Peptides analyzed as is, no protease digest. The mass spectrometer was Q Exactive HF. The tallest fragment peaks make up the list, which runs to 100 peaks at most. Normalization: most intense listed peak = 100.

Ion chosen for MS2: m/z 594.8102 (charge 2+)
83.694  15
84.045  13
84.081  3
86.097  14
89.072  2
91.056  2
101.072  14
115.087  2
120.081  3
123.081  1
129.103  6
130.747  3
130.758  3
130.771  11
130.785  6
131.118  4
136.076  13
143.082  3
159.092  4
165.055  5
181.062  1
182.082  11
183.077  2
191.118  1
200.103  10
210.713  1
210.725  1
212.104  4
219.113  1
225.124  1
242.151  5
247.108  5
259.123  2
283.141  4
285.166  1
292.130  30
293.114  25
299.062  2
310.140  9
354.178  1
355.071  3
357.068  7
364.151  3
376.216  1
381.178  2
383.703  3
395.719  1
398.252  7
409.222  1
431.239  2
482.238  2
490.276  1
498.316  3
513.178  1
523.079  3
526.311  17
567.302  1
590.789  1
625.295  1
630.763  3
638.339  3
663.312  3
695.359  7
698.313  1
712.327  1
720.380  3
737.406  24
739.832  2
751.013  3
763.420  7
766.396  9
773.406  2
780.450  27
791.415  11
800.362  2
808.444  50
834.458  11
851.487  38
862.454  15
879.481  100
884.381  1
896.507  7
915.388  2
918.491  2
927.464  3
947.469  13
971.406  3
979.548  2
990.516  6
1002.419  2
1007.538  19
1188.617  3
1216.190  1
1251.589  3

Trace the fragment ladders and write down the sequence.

The precursor ion at m/z 594.8102 carries charge 2+, so its neutral mass is 1187.606 Da.

The y ladder begins at 19.018 (water plus a proton) and is read from the C-terminus:
y1 182.082: +163.064 = Y
y2 310.140: +128.058 = Q
y3 381.178: +71.038 = A
y? 663.312: +282.134 = a stretch that the mass alone does not identify
y? 947.469: +284.157 = tentatively Q + R, order unknown
MH+ exceeds the last y ion by 241.14, corresponding to tentatively L/I + Q, order unknown

Reading the b ions from the N-terminus, with a proton (1.007) as the start:
b2 242.151: +241.144 = tentatively L/I + Q, order unknown
b3 398.252: +156.101 = R
b4 526.311: +128.059 = Q
b6 737.406: +211.095 = tentatively N + P, order unknown
b7 808.444: +71.038 = A
b8 879.481: +71.037 = A
b9 1007.538: +128.057 = Q
Last b ion to MH+ minus water: 163.06 = Y

Result: [241.144]RQ[211.095]AAQY, incomplete where a mass is shown.

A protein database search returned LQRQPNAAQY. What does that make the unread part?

- LQ: calculated 241.143, observed 241.144
- PN: calculated 211.096, observed 211.095
Peptide mass: 1187.605 Da (calculated).

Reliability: 99%
Peaks accounted for:
mz,ion
84.045,imm(Q-NH3)
86.097,imm(L/I)
101.072,imm(Q)
115.087,int. AA-CO
136.076,imm(Y)
143.082,int. AA
182.082,y1+
200.103,int. AQ
212.104,int. PN
225.124,b2-NH3+
242.151,b2+
283.141,int. PNA
285.166,int. QR
292.130,y2-H2O+
293.114,y2-NH3+
310.140,y2+
354.178,int. PNAA
364.151,y3-NH3+
381.178,y3+
395.719,b7-H2O++
398.252,b3+
431.239,b8-H2O++
482.238,int. PNAAQ
498.316,a4+
526.311,b4+
663.312,y6+
720.380,b6-NH3+
737.406,b6+
780.450,a7+
791.415,b7-NH3+
808.444,b7+
851.487,a8+
862.454,b8-NH3+
879.481,b8+
947.469,y8+
979.548,a9+
990.516,b9-NH3+
1007.538,b9+
1188.617,prec+